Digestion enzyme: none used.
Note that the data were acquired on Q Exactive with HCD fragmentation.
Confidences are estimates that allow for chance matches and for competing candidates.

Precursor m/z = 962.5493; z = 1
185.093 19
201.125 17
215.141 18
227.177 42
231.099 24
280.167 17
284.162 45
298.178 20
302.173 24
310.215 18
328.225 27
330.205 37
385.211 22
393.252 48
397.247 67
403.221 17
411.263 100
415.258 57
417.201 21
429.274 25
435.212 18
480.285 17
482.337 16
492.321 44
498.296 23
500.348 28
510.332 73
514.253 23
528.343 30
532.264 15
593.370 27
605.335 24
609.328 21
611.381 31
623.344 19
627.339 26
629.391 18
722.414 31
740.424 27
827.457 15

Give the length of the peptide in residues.
Peptide length = 9 residues.

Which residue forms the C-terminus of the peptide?
Valine, i.e. V.

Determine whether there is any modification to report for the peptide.
Nope.

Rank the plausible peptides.
- ILTTVTESV (confidence 99%)

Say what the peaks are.
ion	m/z
b2	227.177
internal TTV-H2O	284.162
internal TTV	302.173
b3	328.225
internal TTVT	403.221
b4-H2O	411.263
internal LTTV	415.258
y4-H2O	417.201
b4	429.274
y4	435.212
a5	500.348
b5-H2O	510.332
b5	528.343
b6-H2O	611.381
b6	629.391
b7-H2O	740.424
b8-H2O	827.457

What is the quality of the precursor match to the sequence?
Computed m/z 962.5405, giving +9.2 ppm error.

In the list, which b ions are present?
b2, b3, b4, b5 and b6.

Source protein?
CD109 antigen (CD109, Q6YHK3), residues 323 to 331.

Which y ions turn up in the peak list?
y4.